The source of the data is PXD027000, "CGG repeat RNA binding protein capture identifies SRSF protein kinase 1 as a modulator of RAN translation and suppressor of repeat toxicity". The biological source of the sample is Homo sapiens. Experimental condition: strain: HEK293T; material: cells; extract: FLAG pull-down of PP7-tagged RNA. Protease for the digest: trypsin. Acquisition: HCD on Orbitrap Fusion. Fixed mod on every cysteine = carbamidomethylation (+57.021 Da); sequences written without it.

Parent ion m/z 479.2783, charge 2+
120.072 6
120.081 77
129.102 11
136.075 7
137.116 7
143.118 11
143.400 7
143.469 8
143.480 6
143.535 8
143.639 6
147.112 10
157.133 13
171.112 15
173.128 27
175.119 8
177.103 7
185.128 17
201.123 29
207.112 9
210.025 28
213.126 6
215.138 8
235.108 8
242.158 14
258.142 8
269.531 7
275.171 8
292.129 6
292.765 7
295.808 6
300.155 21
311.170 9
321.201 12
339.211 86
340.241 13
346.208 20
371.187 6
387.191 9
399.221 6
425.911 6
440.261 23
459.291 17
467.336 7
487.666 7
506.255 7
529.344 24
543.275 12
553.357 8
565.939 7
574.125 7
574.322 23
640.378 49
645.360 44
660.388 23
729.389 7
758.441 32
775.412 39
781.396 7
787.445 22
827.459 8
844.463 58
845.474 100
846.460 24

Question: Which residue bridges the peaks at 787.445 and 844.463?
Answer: The residue mass of glycine (G) is 57.021, which matches the gap of 57.018.

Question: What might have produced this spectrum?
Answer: LGFSLTPSK[Label:13C(6)15N(2)] (almost certain, 99%)

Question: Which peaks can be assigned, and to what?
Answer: 120.081 immonium F, 137.116 y1-H2O, 143.118 a2, 171.112 b2, 242.158 y2, 292.129 int GFS, 321.201 y3-H2O, 339.211 y3, 399.221 int SLTP, 440.261 y4, 640.378 y6, 787.445 y7, 844.463 y8